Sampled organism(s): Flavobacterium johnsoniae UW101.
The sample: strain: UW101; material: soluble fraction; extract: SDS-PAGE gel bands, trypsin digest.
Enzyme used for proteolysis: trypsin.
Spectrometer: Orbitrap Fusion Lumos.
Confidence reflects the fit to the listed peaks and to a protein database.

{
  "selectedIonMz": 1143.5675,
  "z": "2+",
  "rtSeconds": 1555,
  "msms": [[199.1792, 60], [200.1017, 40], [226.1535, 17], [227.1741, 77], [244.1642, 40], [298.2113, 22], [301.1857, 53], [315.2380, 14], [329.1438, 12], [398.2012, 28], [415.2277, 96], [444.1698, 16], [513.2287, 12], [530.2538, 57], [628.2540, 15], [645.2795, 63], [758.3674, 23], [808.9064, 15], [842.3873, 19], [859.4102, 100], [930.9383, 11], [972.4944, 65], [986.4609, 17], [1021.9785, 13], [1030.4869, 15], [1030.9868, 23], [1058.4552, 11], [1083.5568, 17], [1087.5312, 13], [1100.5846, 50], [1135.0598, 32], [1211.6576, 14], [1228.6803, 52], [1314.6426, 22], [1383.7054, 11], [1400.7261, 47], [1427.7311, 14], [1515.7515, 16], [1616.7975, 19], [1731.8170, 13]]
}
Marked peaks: 859.4102: y8, 415.2277: y4, 227.1741: b2, 972.4944: y9, 645.2795: y6, 199.1792: a2, 530.2538: y5, 301.1857: y3, 1228.6803: y11, 1100.5846: y10, 1400.7261: y13, 244.1642: y2, 200.1017: int(AQ), 1135.0598: parent-NH3++, 398.2012: y4-NH3, 758.3674: y7, 1030.9868: y19++ isotope, 298.2113: b3, 1314.6426: b12, 842.3873: y8-NH3, 1616.7975: y15, 1083.5568: y10-NH3, 986.4609: y18-NH3++, 226.1535: y2-H2O, 1515.7515: y14, 444.1698: int(AQED), 1030.4869: y19++, 808.9064: y15++, 628.2540: y6-NH3, 1427.7311: b13, 1211.6576: y11-NH3, 1731.8170: y16, 329.1438: int(AQE), 513.2287: y5-NH3, 930.9383: y17++, 1058.4552: b10, 1383.7054: y13-NH3
ID: LLAQEDTDGDKKITIDDNGPK
Match confidence: high, 99%
Molecular formula: C96H160N26O38 | Calculated monoisotopic mass: 2285.1387 Da | Bond coverage: 17 of 20 | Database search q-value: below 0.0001 | Organism: Flavobacterium johnsoniae